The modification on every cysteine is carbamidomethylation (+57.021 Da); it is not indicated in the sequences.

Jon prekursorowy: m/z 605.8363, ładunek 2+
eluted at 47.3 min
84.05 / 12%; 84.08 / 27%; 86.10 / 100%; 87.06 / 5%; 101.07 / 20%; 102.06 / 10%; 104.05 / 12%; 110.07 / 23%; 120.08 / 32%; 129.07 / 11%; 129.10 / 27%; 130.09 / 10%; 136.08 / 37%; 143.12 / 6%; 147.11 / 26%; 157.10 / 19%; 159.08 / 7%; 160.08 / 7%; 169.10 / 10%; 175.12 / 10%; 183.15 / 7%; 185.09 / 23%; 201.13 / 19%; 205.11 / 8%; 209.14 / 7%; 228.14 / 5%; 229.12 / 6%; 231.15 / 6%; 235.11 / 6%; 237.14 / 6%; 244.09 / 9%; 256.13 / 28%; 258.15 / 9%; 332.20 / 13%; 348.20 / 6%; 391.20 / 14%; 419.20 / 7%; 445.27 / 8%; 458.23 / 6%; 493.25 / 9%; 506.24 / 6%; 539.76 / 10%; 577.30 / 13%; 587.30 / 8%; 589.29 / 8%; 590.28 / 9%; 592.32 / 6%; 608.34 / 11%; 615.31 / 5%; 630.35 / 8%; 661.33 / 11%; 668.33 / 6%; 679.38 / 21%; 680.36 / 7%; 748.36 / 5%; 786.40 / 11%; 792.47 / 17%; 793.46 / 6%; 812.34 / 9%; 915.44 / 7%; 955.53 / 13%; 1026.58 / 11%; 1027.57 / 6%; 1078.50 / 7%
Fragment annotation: 332.20: y3+ +NAK | 445.27: y4+ +I | 608.34: y5+ +Y | 679.38: y6+ +A | 792.47: y7+ +L | 955.53: y8+ +Y | 1026.58: y9+ +A | 185.09: b2+ +SP | 256.13: b3+ +A | 419.20: b4+ +Y | 129.10: y1-H2O+ | 130.09: y1-NH3+ | 201.13: y2-NH3+ | 748.36: b7-H2O+ | 157.10: a2+ | 228.14: a3+ | 391.20: a4+ | 169.10: internal PA | 235.11: internal AY | 348.20: internal AYL | 84.08: immonium K-NH3 | 86.10: immonium L/I | 87.06: immonium N | 136.08: immonium Y
ID: SPAYLAYINAK (prob. 0.99)
PTMs: none; Monoisotopic mass: 1209.6394 Da; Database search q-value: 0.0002; Organism: Homo sapiens; Neutral mass: 1209.658 Da; Order taken from the database: S1-P2, N9-K11

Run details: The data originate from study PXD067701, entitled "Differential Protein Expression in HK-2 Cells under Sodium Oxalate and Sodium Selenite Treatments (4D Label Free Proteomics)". The sample originates from Homo sapiens. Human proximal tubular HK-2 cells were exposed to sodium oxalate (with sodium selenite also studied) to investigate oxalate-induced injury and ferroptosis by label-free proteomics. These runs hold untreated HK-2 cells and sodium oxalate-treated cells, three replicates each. Sample conditions: strain: HK-2; material: cells; treatment: sodium oxalate. Protein digestion was performed with trypsin. Instrument: Q Exactive, HCD.